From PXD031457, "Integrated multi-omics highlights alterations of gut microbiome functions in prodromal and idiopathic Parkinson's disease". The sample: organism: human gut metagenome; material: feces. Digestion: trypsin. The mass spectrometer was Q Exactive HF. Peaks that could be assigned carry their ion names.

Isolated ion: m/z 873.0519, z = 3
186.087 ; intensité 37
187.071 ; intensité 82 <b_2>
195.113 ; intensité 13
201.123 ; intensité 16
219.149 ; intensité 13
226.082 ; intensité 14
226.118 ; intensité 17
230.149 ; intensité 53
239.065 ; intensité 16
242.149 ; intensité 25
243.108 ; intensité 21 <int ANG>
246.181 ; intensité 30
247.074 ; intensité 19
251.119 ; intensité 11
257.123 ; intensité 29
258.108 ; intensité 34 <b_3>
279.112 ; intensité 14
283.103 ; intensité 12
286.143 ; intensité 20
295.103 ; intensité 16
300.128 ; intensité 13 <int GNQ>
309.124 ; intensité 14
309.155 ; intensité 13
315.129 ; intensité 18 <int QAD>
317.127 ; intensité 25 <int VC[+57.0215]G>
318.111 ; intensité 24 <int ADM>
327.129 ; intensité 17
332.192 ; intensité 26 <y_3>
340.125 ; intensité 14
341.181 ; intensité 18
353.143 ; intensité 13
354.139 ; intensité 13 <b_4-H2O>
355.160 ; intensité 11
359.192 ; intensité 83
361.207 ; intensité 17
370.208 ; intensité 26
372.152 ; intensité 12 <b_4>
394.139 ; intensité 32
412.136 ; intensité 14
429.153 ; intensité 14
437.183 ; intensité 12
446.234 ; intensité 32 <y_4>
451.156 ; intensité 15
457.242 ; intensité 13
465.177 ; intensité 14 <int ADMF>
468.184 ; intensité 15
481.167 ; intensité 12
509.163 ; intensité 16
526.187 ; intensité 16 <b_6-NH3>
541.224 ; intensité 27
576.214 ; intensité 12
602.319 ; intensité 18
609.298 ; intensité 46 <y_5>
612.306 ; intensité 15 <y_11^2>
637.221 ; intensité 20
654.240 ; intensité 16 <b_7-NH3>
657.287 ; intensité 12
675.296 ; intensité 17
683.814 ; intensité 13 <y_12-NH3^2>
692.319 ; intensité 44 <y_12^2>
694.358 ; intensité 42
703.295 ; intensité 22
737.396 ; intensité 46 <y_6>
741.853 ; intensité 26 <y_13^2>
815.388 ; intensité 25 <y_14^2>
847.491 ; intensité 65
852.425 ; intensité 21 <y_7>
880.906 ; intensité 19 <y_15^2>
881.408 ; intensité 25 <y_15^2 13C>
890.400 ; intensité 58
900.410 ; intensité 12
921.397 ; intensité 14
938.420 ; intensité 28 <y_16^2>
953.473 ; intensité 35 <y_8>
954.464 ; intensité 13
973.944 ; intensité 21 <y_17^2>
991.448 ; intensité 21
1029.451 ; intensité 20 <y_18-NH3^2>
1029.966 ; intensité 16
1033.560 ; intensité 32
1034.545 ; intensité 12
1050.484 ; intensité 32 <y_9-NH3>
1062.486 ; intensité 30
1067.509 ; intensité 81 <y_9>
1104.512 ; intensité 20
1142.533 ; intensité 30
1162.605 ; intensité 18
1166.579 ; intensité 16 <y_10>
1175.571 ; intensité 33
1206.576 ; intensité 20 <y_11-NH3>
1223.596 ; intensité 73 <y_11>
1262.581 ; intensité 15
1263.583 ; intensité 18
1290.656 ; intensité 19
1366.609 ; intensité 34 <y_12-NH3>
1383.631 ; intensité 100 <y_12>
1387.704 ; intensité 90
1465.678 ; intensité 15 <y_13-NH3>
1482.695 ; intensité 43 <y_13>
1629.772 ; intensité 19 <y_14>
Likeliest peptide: ADANGNQADMFVC[+57.0215]GVNTDKYNGQK
ID confidence: confident
Chemical formula: C107H165N33O40S2
Monoisotopic mass: 2616.1333 Da
Error: +0.2 ppm
Explained intensity: 45%
Bonds covered: 18 of 23
Observed mass: 2616.134 Da
Likely co-fragmented peptide: TKEPGAEGEPLYLDVK, charge 2, m/z 873.45; its peaks: b_2 at 230.149; y_2 at 246.181; b_3 at 359.192; y_3 at 361.207; y_7 at 847.491; y_9 at 1033.560; y_10 at 1162.605; y_12 at 1290.656; y_13 at 1387.704